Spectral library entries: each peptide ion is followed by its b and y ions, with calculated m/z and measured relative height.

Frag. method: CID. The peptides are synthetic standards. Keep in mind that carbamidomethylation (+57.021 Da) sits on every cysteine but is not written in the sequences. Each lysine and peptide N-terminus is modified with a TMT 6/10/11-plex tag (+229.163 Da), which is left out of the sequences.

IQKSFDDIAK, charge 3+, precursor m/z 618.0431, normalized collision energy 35
{343.254, 7}(b1) {376.276, 10}(y1) {414.789, 7}(b3²⁺) {447.313, 18}(y2) {458.305, 10}(b4²⁺) {471.313, 4}(b2) {531.839, 15}(b5²⁺) {560.397, 60}(y3) {589.353, 88}(b6²⁺) {646.866, 100}(b7²⁺)
{675.424, 46}(y4) {691.408, 7}(y8²⁺) {703.408, 18}(b8²⁺) {738.927, 11}(b9²⁺) {755.438, 21}(y9²⁺) {790.451, 8}(y5) {937.519, 4}(y6) {1024.551, 4}(y7) {1177.698, 2}(b6) {1292.725, 1}(b7)

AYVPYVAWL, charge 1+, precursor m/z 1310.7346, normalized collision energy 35
{464.271, 32}(b2) {563.339, 91}(b3) {660.392, 3}(b4) {748.403, 16}(y6) {823.455, 35}(b5) {847.471, 3}(y7) {922.524, 77}(b6) {993.561, 100}(b7) {1010.535, 2}(y8) {1179.640, 61}(b8)

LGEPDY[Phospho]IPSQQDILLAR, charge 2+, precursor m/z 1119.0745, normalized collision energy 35
{343.254, 10}(b1) {359.240, 4}(y3) {400.276, 12}(b2) {472.324, 9}(y4) {529.318, 88}(b3) {585.408, 48}(y5) {626.371, 2}(b4) {627.364, 2}(y11²⁺) {700.435, 9}(y6) {741.398, 79}(b5)
{828.494, 12}(y7) {854.919, 2}(y14²⁺) {956.552, 11}(y8) {984.428, 26}(b6) {1043.584, 6}(y9) {1097.512, 71}(b7) {1140.637, 100}(y10) {1194.565, 3}(b8) {1253.721, 19}(y11) {1281.597, 3}(b9)
{1409.655, 4}(b10) {1496.751, 57}(y12) {1537.714, 6}(b11) {1611.778, 12}(y13) {1652.741, 26}(b12) {1708.831, 68}(y14) {1765.825, 8}(b13) {1837.873, 1}(y15) {1878.909, 6}(b14) {1894.895, 15}(y16)
{1991.993, 5}(b15)